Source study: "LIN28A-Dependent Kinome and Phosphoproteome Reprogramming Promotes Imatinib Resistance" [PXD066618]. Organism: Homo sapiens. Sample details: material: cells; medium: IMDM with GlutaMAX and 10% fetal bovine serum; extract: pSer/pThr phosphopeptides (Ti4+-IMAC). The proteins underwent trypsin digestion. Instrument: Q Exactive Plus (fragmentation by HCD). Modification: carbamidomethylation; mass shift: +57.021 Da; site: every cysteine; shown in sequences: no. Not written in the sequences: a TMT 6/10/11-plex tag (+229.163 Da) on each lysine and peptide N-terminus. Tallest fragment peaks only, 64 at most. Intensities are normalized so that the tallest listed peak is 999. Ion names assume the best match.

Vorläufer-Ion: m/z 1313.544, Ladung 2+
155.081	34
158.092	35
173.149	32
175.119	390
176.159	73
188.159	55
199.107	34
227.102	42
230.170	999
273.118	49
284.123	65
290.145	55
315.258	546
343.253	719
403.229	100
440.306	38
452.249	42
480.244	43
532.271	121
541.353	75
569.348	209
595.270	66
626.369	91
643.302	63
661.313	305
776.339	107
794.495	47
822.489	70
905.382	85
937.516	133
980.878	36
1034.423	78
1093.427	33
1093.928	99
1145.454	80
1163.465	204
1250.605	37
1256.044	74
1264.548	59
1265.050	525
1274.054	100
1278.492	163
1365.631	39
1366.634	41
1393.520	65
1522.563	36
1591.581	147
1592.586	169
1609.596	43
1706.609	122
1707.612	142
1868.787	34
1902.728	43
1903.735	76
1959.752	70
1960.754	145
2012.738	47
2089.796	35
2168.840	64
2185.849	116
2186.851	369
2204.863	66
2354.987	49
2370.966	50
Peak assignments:
155.081 → int. GP
158.092 → y1-NH3+
175.119 → y1+
199.107 → int. PE-CO
227.102 → int. PE
230.170 → tag ion
273.118 → y2-NH3+
284.123 → int. PEG
290.145 → y2+
315.258 → a1+
343.253 → b1+
403.229 → y3+
440.306 → b2+
480.244 → int. PEGPV
532.271 → y4+
541.353 → a3+
569.348 → b3+
595.270 → int. PEGPVD
626.369 → b4+
643.302 → y5-H2O+
661.313 → y5+
776.339 → y6+
794.495 → a6+
822.489 → b6+
905.382 → y7+
937.516 → b7+
1034.423 → y8+
1093.427 → y19-H3PO4++
1145.454 → y9-H2O+
1163.465 → y9+
1250.605 → b10-H3PO4+
1264.548 → prec-H3PO4++
1278.492 → y10+
1365.631 → b11-H3PO4+
1366.634 → b11-H3PO4+ M+1
1393.520 → y11+
1522.563 → y12+
1591.581 → y13-H3PO4+
1592.586 → y13-H3PO4+ M+1
1706.609 → y14-H3PO4+
1707.612 → y14-H3PO4+ M+1
1902.728 → y16-H3PO4+
1903.735 → y16-H3PO4+ M+1
1959.752 → y17-H3PO4+
1960.754 → y17-H3PO4+ M+1
2185.849 → y19-H3PO4+
Suggested sequence: LPEGPVDS[+79.9663]EDDEEEDEEIDR
Estimated probability: 99%
Molecular formula: C101[13C]4H162N24[15N]O51P
Monoisotopic mass: 2625.0694 Da
Bonds covered: 18 of 19
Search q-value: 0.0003
Protein's organism: Homo sapiens
Residues whose order the peaks leave open: P5-V6